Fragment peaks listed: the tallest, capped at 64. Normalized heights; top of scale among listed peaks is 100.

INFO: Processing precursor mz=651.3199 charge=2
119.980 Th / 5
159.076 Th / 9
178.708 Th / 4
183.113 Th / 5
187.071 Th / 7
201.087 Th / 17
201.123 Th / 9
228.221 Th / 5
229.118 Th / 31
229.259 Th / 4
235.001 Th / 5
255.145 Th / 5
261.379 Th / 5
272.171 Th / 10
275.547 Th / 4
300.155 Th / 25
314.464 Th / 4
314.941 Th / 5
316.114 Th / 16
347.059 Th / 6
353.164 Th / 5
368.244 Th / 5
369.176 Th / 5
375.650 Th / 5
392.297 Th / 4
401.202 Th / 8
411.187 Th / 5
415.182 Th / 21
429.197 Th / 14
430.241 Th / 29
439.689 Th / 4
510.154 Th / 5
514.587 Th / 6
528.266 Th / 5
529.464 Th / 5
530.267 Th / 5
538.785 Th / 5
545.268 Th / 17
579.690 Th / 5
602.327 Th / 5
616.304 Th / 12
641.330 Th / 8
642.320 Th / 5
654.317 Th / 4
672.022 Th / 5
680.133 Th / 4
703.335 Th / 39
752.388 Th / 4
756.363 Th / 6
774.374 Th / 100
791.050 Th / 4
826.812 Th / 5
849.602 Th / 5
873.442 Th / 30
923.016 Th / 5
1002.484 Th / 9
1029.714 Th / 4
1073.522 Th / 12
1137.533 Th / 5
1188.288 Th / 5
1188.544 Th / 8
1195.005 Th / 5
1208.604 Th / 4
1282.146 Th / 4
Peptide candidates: {"IDAEVASADGTPR": "99%"}
Modifications: none; Monoisotopic mass: 1300.6259 Da; Error: -0.5 ppm; Bonds covered: 10 of 12; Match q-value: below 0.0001; Species: Chlamydomonas reinhardtii; Observed mass: 1300.625 Da; Order taken from the database: G10-T11, P12-R13
Fragment annotation: int. AS 159.076 | int. DA 187.071 | int. AE 201.087 | a2 201.123 | b2 229.118 | y2-NH3 255.145 | y2 272.171 | b3 300.155 | int. DAE 316.114 | a4 401.202 | b4-H2O 411.187 | int. DAEV 415.182 | b4 429.197 | y4 430.241 | b5 528.266 | y5 545.268 | y6 616.304 | precursor-H2O 2+ 642.320 | y7 703.335 | y8-H2O 756.363 | y8 774.374 | y9 873.442 | y10 1002.484 | y11 1073.522 | y12 1188.544

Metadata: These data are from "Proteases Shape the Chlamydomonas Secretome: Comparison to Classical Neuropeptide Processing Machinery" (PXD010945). Sample origin: Chlamydomonas reinhardtii. The sample: material: soluble secretome of mating gametes; extract: SDS-PAGE gel slice, tryptic digest. Protein digestion was performed with trypsin. Run on Orbitrap Fusion.